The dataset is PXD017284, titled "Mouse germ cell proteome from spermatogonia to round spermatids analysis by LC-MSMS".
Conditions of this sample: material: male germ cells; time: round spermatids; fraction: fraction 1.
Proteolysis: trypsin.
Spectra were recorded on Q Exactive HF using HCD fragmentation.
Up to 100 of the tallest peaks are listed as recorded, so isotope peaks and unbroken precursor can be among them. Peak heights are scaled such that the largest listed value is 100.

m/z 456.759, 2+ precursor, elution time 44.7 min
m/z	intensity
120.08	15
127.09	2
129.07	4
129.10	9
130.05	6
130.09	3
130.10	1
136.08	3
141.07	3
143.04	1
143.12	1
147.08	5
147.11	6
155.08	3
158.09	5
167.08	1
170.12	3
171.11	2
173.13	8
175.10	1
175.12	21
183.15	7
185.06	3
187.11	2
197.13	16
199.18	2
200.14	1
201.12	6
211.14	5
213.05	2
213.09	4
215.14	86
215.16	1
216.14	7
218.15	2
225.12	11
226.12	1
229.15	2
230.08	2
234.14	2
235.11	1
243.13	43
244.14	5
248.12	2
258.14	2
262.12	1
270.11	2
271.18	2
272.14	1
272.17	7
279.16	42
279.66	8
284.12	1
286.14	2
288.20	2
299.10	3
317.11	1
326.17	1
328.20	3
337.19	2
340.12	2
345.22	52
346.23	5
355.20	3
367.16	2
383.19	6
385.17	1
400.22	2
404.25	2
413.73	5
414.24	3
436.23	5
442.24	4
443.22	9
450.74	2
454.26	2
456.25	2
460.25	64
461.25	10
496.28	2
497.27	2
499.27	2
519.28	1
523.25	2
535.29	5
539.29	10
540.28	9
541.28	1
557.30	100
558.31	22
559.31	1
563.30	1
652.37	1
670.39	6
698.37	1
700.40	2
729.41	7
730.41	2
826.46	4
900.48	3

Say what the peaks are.
175.12 y1 +R, 288.20 y2 +L, 345.22 y3 +G, 460.25 y4 +N[Deamidated], 557.30 y5 +P, 279.16 y5++, 670.39 y6 +L, 243.13 b2 +EL, 158.09 y1-NH3, 271.18 y2-NH3, 328.20 y3-NH3, 442.24 y4-H2O, 443.22 y4-NH3, 540.28 y5-NH3, 225.12 b2-H2O, 215.14 a2, 143.12 int(GL-CO), 171.11 int(GL), 183.15 int(LP-CO), 211.14 int(LP), 213.09 int(PN[Deamidated]), 270.11 int(PN[Deamidated]G), 286.14 int(N[Deamidated]GL), 326.17 int(LPN[Deamidated]), 383.19 int(LPN[Deamidated]G), 216.14 a2 M+1, 244.14 b2 M+1, 279.66 y5++ M+1, 346.23 y3 M+1, 461.25 y4 M+1, 541.28 y5-NH3 M+1, 558.31 y5 M+1, 559.31 y5 M+2

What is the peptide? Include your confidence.
  ELLPN[Deamidated]GLR (0.99)

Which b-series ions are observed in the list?
b2.

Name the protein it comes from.
Importin-9 (Ipo9, Q91YE6), residues 111 to 118.

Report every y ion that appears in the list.
y1, y2, y3, y4, y5 and y6.